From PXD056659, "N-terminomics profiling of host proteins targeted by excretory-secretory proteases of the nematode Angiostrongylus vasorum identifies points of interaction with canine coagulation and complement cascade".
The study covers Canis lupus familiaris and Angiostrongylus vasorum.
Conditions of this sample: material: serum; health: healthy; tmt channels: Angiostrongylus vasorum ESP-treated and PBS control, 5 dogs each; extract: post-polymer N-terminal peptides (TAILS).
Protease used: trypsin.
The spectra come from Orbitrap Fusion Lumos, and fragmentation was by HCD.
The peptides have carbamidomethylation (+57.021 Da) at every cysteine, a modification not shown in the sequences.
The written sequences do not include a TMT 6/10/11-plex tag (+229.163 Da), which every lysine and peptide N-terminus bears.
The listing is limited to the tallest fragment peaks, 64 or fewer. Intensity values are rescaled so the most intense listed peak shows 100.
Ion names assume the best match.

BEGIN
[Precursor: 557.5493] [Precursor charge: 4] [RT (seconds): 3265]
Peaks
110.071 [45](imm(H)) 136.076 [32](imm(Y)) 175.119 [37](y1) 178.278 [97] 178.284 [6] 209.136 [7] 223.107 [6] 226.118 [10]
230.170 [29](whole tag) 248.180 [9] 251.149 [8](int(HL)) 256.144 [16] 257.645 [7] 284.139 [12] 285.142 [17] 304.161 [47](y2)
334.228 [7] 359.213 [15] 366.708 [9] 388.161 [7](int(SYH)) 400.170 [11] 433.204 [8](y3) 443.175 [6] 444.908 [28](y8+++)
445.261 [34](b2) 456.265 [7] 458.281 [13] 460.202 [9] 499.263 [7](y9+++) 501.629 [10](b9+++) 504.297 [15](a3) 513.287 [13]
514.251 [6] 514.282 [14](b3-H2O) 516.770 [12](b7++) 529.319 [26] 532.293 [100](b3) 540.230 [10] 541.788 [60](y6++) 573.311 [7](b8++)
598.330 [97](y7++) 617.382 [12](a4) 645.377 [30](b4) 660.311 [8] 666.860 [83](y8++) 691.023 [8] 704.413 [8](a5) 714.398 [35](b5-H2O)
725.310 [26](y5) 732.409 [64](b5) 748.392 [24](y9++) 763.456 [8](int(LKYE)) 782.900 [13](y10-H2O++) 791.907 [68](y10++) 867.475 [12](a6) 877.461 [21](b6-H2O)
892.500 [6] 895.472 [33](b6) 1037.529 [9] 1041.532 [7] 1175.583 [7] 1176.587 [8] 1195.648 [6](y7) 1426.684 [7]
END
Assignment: SQSISYHLKYEEER
Confidence: confident
Not ruled out: none close
Modified residues: only the fixed ones
Precursor error: -0.2 ppm
Backbone bonds with an ion: 11 of 13
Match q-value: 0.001
Measured neutral mass: 2226.168 Da